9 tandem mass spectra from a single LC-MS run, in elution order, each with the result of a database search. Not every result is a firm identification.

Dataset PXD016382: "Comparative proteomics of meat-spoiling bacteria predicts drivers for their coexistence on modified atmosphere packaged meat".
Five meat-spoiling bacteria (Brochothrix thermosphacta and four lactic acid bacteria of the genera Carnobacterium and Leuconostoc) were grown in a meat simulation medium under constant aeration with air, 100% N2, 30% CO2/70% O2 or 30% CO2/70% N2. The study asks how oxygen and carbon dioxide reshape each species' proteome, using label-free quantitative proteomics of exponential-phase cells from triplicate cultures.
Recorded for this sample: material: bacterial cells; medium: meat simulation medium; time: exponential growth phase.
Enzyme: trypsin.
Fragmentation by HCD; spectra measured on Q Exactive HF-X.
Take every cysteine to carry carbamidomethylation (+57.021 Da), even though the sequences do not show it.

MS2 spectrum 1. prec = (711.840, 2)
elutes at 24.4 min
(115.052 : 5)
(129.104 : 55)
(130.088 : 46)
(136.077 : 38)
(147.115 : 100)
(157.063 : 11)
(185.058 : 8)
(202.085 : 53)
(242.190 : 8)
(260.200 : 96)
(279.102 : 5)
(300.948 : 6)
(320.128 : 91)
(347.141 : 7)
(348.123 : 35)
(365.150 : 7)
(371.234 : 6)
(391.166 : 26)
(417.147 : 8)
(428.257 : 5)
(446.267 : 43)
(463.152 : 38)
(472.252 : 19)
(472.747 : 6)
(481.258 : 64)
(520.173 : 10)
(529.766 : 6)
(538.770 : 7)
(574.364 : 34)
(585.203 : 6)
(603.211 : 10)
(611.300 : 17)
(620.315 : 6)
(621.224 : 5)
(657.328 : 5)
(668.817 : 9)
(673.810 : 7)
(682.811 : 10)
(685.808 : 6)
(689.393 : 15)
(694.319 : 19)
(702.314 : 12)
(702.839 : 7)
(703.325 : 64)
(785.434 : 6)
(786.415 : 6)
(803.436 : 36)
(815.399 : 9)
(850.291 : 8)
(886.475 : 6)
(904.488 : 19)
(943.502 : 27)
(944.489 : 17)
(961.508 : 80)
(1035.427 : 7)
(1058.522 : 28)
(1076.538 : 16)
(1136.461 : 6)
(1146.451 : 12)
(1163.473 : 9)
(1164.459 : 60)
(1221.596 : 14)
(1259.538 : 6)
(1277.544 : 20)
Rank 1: SNYD(-18.01)GTNDKGEIK [90%]
PTMs: dehydration on D4 | Formula: C59H91N17O24 | Organism: Carnobacterium maltaromaticum
Interpreted peaks: 129.104 is y1-H2O, 130.088 is y1-NH3, 136.077 is Y immonium, 147.115 is y1, 185.058 is b2-NH3, 202.085 is b2, 242.190 is y2-H2O, 260.200 is y2, 347.141 is b3-H2O, 348.123 is b3-NH3, 365.150 is b3, 371.234 is y3-H2O, 428.257 is y4-H2O, 446.267 is y4, 472.252 is y9-H2O^2, 472.747 is y9-NH3^2, 481.258 is y9^2, 529.766 is y10^2, 574.364 is y5, 603.211 is b6-NH3, 611.300 is y11^2, 689.393 is y6, 702.839 is parent-H2O^2, 703.325 is parent-NH3^2, 786.415 is y7-NH3, 803.436 is y7, 886.475 is y8-H2O, 904.488 is y8, 943.502 is y9-H2O, 944.489 is y9-NH3, 961.508 is y9, 1058.522 is y10, 1146.451 is b11-NH3, 1163.473 is b11, 1221.596 is y11, 1259.538 is b12-NH3

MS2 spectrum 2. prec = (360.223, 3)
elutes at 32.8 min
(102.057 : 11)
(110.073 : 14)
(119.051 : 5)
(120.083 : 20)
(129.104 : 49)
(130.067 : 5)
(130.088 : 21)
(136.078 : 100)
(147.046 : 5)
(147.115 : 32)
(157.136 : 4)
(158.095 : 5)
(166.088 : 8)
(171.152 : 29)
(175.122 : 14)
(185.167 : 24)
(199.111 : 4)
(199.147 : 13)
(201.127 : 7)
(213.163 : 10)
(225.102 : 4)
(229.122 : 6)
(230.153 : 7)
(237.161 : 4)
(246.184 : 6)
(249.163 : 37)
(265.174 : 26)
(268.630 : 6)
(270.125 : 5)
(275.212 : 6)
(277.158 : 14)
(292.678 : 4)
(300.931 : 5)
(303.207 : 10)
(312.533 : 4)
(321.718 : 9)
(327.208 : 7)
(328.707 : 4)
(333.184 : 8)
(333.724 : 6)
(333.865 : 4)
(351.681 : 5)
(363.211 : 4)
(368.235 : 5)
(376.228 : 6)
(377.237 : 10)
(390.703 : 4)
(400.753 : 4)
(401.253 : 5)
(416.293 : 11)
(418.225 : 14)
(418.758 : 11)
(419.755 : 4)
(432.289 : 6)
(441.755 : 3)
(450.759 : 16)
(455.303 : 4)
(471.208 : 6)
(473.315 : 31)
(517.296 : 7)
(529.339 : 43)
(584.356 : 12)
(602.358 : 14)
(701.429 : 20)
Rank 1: YLVVEPTKK selected as M+2 [99%]
PTMs: none | Formula: C51H85N11O14 | Organism: Carnobacterium maltaromaticum
Interpreted peaks: 102.057 is E immonium, 129.104 is y1-H2O, 130.088 is y1-NH3, 136.078 is Y immonium, 147.115 is y1, 237.161 is y4^2, 249.163 is a2, 275.212 is y2, 277.158 is b2, 292.678 is y5-H2O^2, 327.208 is PTK internal, 376.228 is b3, 400.753 is y7^2, 401.253 is y7^2 isotope, 455.303 is y4-H2O, 473.315 is y4, 602.358 is y5, 701.429 is y6

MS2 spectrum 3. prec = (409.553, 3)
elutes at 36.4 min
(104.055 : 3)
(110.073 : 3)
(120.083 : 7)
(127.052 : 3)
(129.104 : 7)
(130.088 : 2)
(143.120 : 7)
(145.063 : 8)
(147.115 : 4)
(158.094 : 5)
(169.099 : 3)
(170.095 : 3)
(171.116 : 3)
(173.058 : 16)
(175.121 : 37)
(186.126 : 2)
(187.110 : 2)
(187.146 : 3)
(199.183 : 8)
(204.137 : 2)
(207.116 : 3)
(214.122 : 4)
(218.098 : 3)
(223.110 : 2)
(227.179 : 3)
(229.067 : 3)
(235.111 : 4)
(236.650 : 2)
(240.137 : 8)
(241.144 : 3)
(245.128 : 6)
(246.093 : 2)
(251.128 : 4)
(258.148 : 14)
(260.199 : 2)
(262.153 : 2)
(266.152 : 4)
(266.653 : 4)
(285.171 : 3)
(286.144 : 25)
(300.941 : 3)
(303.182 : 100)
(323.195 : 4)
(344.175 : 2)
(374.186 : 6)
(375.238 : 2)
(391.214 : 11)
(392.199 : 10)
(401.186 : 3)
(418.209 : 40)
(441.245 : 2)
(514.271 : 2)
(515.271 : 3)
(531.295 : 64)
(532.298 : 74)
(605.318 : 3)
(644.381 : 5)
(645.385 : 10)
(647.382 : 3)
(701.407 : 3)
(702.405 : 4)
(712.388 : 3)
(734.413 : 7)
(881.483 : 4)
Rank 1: VNMFSSADKVK selected as M+1 [70%]
Interpreted peaks: 104.055 is M immonium, 120.083 is F immonium, 129.104 is y1-H2O, 130.088 is y1-NH3, 147.115 is y1, 186.126 is a2, 214.122 is b2, 441.245 is y8^2, 647.382 is y6, 734.413 is y7, 881.483 is y8

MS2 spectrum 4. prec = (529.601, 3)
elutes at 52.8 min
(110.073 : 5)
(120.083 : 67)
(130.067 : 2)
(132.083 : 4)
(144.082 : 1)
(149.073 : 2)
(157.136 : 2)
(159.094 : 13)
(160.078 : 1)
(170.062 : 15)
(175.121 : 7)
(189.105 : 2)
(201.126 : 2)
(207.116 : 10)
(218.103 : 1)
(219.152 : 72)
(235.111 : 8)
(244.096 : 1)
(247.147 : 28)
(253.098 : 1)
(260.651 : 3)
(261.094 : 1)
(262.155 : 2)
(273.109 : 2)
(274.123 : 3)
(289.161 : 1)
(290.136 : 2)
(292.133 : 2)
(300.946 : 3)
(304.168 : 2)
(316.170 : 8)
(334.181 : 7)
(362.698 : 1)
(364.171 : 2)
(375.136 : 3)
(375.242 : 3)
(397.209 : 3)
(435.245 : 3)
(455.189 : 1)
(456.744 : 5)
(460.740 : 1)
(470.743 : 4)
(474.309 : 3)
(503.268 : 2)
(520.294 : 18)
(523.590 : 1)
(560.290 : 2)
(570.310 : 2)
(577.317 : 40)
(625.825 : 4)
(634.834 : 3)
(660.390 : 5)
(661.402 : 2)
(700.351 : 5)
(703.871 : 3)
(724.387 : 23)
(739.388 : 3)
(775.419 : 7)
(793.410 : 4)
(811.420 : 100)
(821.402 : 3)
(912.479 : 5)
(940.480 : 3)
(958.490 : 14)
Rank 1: WMENIHDWVISR selected as M+1 [90%]
PTMs: none | Formula: C72H104N20O19S | Organism: Carnobacterium maltaromaticum
Interpreted peaks: 110.073 is H immonium, 159.094 is W immonium, 175.121 is y1, 262.155 is y2, 290.136 is a2, 375.242 is y3, 455.189 is b7-NH3^2, 456.744 is y7^2, 474.309 is y4, 523.590 is parent-NH3^3, 570.310 is y9^2, 625.825 is y10-H2O^2, 634.834 is y10^2, 660.390 is y5, 700.351 is y11^2, 775.419 is y6, 912.479 is y7

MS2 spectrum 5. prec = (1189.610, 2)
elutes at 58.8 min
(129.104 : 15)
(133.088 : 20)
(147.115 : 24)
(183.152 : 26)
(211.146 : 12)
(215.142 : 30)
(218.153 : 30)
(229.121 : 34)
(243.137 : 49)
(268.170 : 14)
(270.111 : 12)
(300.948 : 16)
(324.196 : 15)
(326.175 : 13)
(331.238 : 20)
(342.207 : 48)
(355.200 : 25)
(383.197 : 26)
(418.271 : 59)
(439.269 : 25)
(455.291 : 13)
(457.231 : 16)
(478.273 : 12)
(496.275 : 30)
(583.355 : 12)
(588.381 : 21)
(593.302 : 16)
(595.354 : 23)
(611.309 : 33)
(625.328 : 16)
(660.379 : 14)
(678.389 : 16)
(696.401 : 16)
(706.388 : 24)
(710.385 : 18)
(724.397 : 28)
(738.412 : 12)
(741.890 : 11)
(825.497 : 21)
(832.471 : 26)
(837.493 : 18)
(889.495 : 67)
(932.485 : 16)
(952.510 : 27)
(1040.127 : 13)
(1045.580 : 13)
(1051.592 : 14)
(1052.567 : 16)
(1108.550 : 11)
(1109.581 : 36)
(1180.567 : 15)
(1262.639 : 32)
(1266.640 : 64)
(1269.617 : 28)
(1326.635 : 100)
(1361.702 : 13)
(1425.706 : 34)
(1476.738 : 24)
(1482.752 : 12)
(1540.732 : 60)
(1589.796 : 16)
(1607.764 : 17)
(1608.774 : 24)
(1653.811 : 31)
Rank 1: ELVDGPILDVGCGYGPM(+15.99)GLSLAK selected as M+1 [98%]
PTMs: oxidation on M17 | Formula: C104H169N25O34S2 | Organism: Carnobacterium maltaromaticum
Interpreted peaks: 129.104 is y1-H2O, 147.115 is y1, 183.152 is PI-CO internal, 211.146 is PI internal, 215.142 is a2, 218.153 is y2, 229.121 is LD internal, 243.137 is b2, 268.170 is GPI internal, 270.111 is DGP internal, 324.196 is b3-H2O, 331.238 is y3, 342.207 is b3, 383.197 is DGPI internal, 418.271 is y4, 457.231 is b4, 588.381 is y6, 593.302 is b6-H2O, 595.354 is PILDVG internal, 611.309 is b6, 696.401 is a7, 706.388 is b7-H2O, 724.397 is b7, 825.497 is y9-CH4SO, 832.471 is y8, 889.495 is y9, 932.485 is y18^2, 952.510 is b9, 1045.580 is y11-CH4SO, 1052.567 is y10, 1109.581 is y11, 1262.639 is y13-CH4SO, 1269.617 is y12, 1326.635 is y13, 1361.702 is y14-CH4SO, 1425.706 is y14, 1476.738 is y15-CH4SO, 1540.732 is y15, 1653.811 is y16

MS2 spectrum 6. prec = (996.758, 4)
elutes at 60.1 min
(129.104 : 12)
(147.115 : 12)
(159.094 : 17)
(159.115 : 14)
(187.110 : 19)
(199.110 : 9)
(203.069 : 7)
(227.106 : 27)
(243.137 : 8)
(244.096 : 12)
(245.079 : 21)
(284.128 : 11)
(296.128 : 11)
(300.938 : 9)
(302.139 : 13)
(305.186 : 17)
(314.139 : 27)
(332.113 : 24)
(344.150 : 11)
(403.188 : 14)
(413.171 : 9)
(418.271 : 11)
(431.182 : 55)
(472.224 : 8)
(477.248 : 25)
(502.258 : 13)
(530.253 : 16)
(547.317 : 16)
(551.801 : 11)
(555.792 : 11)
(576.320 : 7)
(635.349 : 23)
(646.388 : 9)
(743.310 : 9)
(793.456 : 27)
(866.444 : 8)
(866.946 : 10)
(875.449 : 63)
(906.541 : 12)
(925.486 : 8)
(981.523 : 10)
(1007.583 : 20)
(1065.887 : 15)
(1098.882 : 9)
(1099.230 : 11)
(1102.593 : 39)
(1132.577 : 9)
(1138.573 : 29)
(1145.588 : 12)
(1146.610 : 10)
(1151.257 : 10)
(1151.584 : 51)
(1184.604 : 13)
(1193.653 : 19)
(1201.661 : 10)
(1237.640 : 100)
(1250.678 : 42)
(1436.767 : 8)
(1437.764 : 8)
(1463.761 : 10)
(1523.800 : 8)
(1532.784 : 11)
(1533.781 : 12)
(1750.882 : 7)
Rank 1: VSDEVGTVNTSELQDNIDKYLKDTDVPELQPDYLK selected as M+3 [45%]; or VSDEVGTVN(+0.98)TSELQDNIDKYLKDTDVPELQPDYLK selected as M+2 [5%]; or VSDEVGTVNTSELQDN(+0.98)IDKYLKDTDVPELQPDYLK selected as M+2 [5%]
Deamidation and a 13C precursor both add about 1 Da.
Interpreted peaks for the leading candidate: 129.104 is y1-H2O, 147.115 is y1, 159.115 is a2, 187.110 is b2, 284.128 is b3-H2O, 302.139 is b3, 332.113 is SDE internal, 344.150 is DEV internal, 403.188 is a4, 413.171 is b4-H2O, 431.182 is b4, 502.258 is a5, 530.253 is b5, 551.801 is y9^2, 635.349 is y5, 1102.593 is y9, 1151.257 is y30^3, 1151.584 is y30^3 isotope, 1201.661 is y10

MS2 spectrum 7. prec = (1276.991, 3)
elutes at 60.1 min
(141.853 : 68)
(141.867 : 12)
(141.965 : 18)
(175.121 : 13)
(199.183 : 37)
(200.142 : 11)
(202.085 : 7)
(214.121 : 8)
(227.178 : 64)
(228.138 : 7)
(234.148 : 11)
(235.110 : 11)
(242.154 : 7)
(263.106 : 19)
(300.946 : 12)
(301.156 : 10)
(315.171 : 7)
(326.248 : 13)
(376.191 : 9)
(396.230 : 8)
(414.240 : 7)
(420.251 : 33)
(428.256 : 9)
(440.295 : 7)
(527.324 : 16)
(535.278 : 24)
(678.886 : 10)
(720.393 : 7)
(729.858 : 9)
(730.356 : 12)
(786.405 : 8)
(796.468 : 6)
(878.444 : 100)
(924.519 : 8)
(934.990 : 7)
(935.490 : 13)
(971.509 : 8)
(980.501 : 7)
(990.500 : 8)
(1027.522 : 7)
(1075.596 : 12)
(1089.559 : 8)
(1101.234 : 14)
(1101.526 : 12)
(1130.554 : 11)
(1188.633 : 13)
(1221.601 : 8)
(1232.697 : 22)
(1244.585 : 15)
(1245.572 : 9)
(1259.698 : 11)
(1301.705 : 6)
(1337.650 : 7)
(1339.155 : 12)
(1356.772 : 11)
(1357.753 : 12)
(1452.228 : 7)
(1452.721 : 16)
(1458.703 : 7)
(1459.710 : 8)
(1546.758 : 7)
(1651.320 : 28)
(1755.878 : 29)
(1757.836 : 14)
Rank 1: ILVNSPTAQGGIGDLYNNMIPSLTLGCGSYGKN(+0.98)SVSK selected as M+2 [90%]
PTMs: deamidation on N33 | Formula: C165H268N44O56S2 | Organism: Carnobacterium maltaromaticum
Interpreted peaks: 199.183 is a2, 202.085 is NS internal, 214.121 is VN internal, 227.178 is b2, 228.138 is GGI internal, 234.148 is y2, 301.156 is VNS internal, 326.248 is b3, 414.240 is LVNS internal, 420.251 is y4, 440.295 is b4, 527.324 is b5, 535.278 is y5, 720.393 is y7, 729.858 is y14^2, 730.356 is y14^2 isotope, 786.405 is y15^2, 796.468 is b8, 878.444 is y17^2, 924.519 is b9, 934.990 is y18^2, 935.490 is y18^2 isotope, 1027.522 is y10, 1244.585 is y12, 1452.228 is y28^2, 1452.721 is y28^2 isotope, 1458.703 is y14, 1459.710 is y14 isotope, 1755.878 is y17

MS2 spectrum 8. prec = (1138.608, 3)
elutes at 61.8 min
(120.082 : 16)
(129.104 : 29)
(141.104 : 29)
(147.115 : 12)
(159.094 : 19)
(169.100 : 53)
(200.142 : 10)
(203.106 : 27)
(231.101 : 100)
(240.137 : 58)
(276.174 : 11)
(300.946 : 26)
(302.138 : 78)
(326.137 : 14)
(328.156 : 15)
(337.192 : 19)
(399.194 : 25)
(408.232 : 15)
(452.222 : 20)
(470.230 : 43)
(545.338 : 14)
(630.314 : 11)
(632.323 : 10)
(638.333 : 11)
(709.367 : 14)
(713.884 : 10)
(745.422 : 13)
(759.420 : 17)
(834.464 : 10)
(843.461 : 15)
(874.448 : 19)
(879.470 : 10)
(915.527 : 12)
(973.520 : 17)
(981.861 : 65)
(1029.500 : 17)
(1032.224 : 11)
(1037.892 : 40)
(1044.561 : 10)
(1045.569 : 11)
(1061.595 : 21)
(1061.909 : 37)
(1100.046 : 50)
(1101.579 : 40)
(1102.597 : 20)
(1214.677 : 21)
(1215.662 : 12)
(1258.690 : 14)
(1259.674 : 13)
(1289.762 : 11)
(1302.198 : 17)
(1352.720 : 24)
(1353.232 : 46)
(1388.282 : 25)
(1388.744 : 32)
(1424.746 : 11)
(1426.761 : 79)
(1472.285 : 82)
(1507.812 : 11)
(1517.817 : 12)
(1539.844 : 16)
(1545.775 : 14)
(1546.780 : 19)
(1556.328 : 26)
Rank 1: TEAPAPAATSGNAALFQFKLPDIGEGIAEGEIVK selected as M+1 [99%]
PTMs: none | Formula: C153H242N38O50 | Organism: Carnobacterium maltaromaticum
Interpreted peaks: 120.082 is F immonium, 129.104 is y1-H2O, 141.104 is AP-CO internal, 147.115 is y1, 169.100 is AP internal, 203.106 is a2, 231.101 is b2, 240.137 is APA internal, 276.174 is FK internal, 302.138 is b3, 337.192 is APAP internal, 399.194 is b4, 408.232 is PAPAA internal, 452.222 is b5-H2O, 470.230 is b5, 545.338 is y5, 638.333 is b7, 709.367 is b8, 713.884 is y14^2, 745.422 is y7, 834.464 is y16^2, 915.527 is y9, 1037.892 is y31^3, 1044.561 is y10, 1045.569 is y19^2, 1100.046 is b22^2, 1101.579 is y11, 1214.677 is y12, 1258.690 is y24^2, 1302.198 is y25^2, 1352.720 is y26^2, 1353.232 is y26^2 isotope, 1426.761 is y14, 1472.285 is y29^2, 1507.812 is y30^2, 1539.844 is y15, 1556.328 is y31^2

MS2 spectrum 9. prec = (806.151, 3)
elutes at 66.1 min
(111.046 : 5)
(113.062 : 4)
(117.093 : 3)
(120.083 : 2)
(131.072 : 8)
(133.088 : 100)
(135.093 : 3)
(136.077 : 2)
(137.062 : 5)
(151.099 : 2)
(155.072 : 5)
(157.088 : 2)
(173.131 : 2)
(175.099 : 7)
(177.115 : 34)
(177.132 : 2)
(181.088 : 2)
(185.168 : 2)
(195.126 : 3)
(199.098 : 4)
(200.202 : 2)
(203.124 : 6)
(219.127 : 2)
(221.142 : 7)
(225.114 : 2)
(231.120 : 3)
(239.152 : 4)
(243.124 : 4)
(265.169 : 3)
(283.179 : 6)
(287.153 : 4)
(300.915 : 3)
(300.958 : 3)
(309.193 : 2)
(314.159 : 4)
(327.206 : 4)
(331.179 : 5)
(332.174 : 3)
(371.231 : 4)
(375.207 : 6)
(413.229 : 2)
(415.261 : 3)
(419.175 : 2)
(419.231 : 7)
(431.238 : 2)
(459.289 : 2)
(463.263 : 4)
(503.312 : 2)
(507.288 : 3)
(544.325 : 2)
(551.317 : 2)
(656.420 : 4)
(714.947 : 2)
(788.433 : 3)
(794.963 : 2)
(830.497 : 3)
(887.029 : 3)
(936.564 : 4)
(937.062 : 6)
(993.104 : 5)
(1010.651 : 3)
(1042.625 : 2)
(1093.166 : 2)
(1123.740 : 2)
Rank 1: MVTVLVIACPHALGLAIPLVTAR selected as M+1 [90%]
PTMs: only the fixed ones | Formula: C110H191N29O27S2 | Organism: Carnobacterium maltaromaticum
Interpreted peaks: 203.124 is a2, 231.120 is b2, 314.159 is b3-H2O, 332.174 is b3, 413.229 is b4-H2O, 431.238 is b4, 544.325 is b5, 656.420 is y6, 714.947 is y14^2, 794.963 is y15^2, 887.029 is y17^2, 936.564 is y18^2, 937.062 is y18^2 isotope, 993.104 is y19^2, 1010.651 is y10, 1093.166 is y21^2, 1123.740 is y11